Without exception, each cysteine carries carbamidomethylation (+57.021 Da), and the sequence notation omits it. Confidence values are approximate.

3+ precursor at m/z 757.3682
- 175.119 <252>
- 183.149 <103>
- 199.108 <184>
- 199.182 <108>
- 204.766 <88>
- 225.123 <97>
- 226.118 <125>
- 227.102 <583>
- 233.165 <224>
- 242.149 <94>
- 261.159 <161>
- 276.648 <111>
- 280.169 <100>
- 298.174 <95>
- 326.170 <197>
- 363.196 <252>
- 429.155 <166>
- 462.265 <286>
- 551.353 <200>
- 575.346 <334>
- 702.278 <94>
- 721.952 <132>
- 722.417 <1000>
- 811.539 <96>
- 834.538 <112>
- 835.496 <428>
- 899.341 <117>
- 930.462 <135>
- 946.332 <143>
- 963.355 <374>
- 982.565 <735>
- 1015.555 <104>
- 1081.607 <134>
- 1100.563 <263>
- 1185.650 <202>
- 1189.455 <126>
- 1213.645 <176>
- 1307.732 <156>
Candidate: NM(ox)HSFNTDPEVFIFLVSTR [0.99]
Modifications: oxidation on M2; Chemical formula: C102H152N26O31S; Matched intensity: 66%; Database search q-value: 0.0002; Species: Homo sapiens; Order taken from the database: N1-D8, P9-E10, S17-T18
Fragment ions:
  175.119 y1
  363.196 y3
  462.265 y4
  575.346 y5
  722.417 y6
  835.496 y7
  982.565 y8
  1307.732 y11
  963.355 b8
  1189.455 b10
  946.332 b8-NH3
  199.108 int. PE-CO
  227.102 int. PE
  233.165 int. FI-CO
  261.159 int. FI
  326.170 int. PEV

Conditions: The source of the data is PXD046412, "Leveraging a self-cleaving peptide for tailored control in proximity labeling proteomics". The sample material stems from Homo sapiens. Enzyme used for proteolysis: trypsin. MS/MS acquired on Q Exactive HF. Processing: isotope clusters collapsed and converted to charge 1; other peaks left as measured.